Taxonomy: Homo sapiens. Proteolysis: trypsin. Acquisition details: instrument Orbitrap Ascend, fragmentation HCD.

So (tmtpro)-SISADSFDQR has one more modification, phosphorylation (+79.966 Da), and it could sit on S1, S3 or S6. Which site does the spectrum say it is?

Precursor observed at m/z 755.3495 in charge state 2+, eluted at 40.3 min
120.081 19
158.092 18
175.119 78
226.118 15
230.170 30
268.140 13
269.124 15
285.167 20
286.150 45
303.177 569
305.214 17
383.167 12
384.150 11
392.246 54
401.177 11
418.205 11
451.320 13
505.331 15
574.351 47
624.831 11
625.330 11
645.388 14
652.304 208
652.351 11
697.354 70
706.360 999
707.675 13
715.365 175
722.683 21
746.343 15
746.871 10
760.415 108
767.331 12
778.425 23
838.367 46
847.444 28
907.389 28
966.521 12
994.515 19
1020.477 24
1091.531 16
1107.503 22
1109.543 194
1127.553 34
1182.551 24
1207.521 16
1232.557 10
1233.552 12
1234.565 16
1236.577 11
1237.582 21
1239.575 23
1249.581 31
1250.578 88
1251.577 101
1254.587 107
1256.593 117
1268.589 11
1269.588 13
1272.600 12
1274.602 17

Ion evidence (b1 at 392.246 and b2 at 505.331) fits S3, not S1. The ions y5 at 652.304, y6 at 767.331 and y7 at 838.367 fit S3 and not S6. The site turns out to be S3: (tmtpro)-SIS(ph)ADSFDQR.

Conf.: 99%
Fragment matches: 120.081 -> imm. F, 158.092 -> y1-NH3, 175.119 -> y1, 285.167 -> y2-H2O, 286.150 -> y2-NH3, 303.177 -> y2, 305.214 -> tag ion, 392.246 -> b1, 401.177 -> y3-NH3, 418.205 -> y3, 505.331 -> b2, 574.351 -> b3-H3PO4, 645.388 -> b4-H3PO4, 652.304 -> y5, 706.360 -> precursor-H3PO4^2, 746.343 -> precursor-H2O^2, 760.415 -> b5-H3PO4, 767.331 -> y6, 838.367 -> y7, 847.444 -> b6-H3PO4, 907.389 -> y8-H3PO4, 994.515 -> b7-H3PO4, 1020.477 -> y9-H3PO4, 1109.543 -> b8-H3PO4, 1207.521 -> b8